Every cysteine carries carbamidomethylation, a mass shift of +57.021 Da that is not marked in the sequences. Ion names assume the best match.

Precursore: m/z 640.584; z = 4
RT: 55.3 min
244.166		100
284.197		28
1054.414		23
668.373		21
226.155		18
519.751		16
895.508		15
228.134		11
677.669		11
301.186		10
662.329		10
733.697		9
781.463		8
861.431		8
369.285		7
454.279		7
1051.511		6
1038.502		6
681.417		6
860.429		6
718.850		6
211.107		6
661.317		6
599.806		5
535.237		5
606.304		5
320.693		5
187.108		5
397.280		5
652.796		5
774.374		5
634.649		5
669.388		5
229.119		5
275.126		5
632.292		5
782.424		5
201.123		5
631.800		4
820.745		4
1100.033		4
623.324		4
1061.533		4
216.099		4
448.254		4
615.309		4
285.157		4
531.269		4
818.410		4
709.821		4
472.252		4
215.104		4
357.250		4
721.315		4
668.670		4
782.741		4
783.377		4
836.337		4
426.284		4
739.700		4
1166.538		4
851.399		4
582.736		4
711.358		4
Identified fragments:
y2 +PK: 244.166
y9: 1061.533
y9^2: 531.269
y10^2 +H: 599.806
y12^2 +TH: 718.850
y13^2 +E: 783.377
y20^3: 782.424
y21^3 +D: 820.745
b2 +VD: 215.104
b4 +TR: 472.252
b5^2 +P: 285.157
b6 +V: 668.373
b7 +I: 781.463
b8 +N: 895.508
b8^2: 448.254
b14^2: 818.410
b16^3 +HE: 634.649
b17^3 +E: 677.669
b19^3 +VS: 739.700
y2-H2O: 226.155
y6-H2O^2: 320.693
y13-H2O^2: 774.374
b19-H2O^2: 1100.033
a2: 187.108
internal VE-CO: 201.123
internal VE-H2O: 211.107
internal VE: 229.119
internal HH: 275.126
internal TRPV: 454.279
Likeliest peptide: VDTRPVINVETHHHHEEVSVPK
Confidence: 99%
Other possibilities: none found
Modified residues: none | Chemical formula: C111H175N35O35 | Bond coverage: 16 of 21
Looks chimeric with: VQSMDWSEDGK, charge 2, m/z 641.28; its peaks: b2 228.134, y5 535.237, y6 721.315, y7 836.337, y9 1054.414

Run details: Species in the dataset: Caenorhabditis elegans and Homo sapiens. Protein cleavage by trypsin. Spectra were recorded on Q Exactive HF using HCD fragmentation.